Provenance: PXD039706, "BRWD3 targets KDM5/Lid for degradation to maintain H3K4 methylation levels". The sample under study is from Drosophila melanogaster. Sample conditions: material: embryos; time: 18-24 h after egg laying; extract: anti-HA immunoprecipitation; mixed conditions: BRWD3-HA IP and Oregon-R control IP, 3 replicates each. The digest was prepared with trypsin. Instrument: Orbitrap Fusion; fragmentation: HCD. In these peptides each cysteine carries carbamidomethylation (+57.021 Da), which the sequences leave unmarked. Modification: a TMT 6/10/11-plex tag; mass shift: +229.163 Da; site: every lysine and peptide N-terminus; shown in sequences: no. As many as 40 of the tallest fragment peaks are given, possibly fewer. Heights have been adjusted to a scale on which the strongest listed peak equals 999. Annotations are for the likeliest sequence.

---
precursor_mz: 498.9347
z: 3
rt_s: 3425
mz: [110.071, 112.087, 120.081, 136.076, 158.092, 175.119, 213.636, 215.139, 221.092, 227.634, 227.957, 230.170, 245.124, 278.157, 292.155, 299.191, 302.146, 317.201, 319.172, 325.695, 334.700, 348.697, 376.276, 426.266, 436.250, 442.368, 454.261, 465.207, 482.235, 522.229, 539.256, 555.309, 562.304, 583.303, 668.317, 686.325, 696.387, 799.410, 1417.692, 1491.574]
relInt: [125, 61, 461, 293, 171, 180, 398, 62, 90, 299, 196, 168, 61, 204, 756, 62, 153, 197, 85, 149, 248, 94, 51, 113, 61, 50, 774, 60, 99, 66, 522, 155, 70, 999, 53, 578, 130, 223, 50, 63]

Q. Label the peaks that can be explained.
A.
| m/z | ion |
|---|---|
| 175.119 | y1 +R |
| 319.172 | y3 +GS |
| 482.235 | y4 +Y |
| 539.256 | y5 +G |
| 686.325 | y6 +F |
| 799.410 | y7 +L |
| 317.201 | b1 +S |
| 454.261 | b2 +H |
| 227.634 | b2 2+ |
| 583.303 | b3 +E |
| 292.155 | b3 2+ |
| 696.387 | b4 +I |
| 348.697 | b4 2+ |
| 158.092 | y1-NH3 |
| 245.124 | y2-NH3 |
| 302.146 | y3-NH3 |
| 465.207 | y4-NH3 |
| 522.229 | y5-NH3 |
| 668.317 | y6-H2O |
| 436.250 | b2-H2O |
| 426.266 | a2 |
| 555.309 | a3 |
| 221.092 | internal-GY |
| 110.071 | Imm-H |
| 112.087 | Imm-R-NH3 |
| 120.081 | Imm-F |
| 136.076 | Imm-Y |
| 230.170 | cleaved tag |

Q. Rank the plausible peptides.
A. SHEILFGYGSR [0.99]